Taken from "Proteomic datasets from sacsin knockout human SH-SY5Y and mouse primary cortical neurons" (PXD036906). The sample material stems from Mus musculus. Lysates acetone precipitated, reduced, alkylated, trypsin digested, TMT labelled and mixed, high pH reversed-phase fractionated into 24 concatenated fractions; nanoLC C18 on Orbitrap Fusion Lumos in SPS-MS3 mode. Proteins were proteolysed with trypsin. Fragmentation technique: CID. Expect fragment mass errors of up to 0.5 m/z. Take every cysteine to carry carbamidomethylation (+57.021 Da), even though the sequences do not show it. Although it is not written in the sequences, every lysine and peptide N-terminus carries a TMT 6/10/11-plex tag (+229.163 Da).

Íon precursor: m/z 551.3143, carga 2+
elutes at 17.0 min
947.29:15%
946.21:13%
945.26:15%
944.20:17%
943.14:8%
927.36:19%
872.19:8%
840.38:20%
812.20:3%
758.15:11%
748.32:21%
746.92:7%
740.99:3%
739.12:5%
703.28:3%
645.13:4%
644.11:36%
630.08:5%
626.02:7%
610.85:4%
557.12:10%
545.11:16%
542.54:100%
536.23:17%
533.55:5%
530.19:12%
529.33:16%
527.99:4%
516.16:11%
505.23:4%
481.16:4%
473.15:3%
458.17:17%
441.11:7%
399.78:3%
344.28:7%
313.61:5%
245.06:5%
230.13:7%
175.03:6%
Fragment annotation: y1 at 175.03, y2-NH3 at 245.06, y4 or b2 at 458.17, y5-NH3 at 527.99, a3 at 529.33, precursor-H2O++ at 542.54, y5 at 545.11, b3 at 557.12, y6 at 644.11, y6 isotope at 645.13, y7 at 758.15, b6 at 840.38, b7 at 927.36
What it could be:
#1 NNVSPVSR (99%)
Mods: only the fixed ones
Theoretical neutral mass: 1100.6141 Da
Intensity explained: 55%
Bonds covered: 5 of 7
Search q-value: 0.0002
Precursor neutral mass: 1100.614 Da
Stretches of unproven order: S4-V6